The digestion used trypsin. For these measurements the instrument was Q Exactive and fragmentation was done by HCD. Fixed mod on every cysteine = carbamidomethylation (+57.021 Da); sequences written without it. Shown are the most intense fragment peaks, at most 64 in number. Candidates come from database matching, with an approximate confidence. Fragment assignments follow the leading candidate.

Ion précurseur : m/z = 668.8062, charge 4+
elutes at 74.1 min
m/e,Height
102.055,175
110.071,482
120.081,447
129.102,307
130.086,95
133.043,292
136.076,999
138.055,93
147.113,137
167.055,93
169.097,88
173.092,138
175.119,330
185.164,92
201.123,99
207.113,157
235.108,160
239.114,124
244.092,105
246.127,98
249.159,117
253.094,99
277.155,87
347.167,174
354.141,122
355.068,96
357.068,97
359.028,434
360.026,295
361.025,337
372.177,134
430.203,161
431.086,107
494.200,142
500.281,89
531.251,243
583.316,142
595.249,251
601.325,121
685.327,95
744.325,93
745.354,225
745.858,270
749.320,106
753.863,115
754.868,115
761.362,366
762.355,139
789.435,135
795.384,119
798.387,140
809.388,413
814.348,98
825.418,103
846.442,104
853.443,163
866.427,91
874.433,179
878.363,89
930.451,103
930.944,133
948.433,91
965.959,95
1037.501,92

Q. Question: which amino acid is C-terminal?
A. It is arginine (R).

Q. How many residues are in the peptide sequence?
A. 22 residues in total.

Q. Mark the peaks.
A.
136.076	immonium Y
110.071	immonium H
809.388	b13(2+)
761.362	b6
175.119	y1
133.043	immonium C(cam)
745.858	b12(2+)+i
595.249	y5
531.251	y5-CH4SO
745.354	b12(2+)
874.433	b7
102.055	immonium E
347.167	y3
430.203	y4-CH4SO
583.316	b5-H2O
494.200	y4
372.177	b6-H2O(2+)
354.141	internal THD
601.325	b5
749.320	y7-CH4SO
846.442	a7
930.451	b15(2+)
965.959	b16(2+)
744.325	b6-NH3
1037.501	b8
500.281	b4
878.363	y8-CH4SO

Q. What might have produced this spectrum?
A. RLETTCIYVTHDQIEAM(ox)TM(ox)GDR
Match probability: 99%

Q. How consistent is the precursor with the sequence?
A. Against the calculated m/z of 668.8083, the error is -3.1 ppm.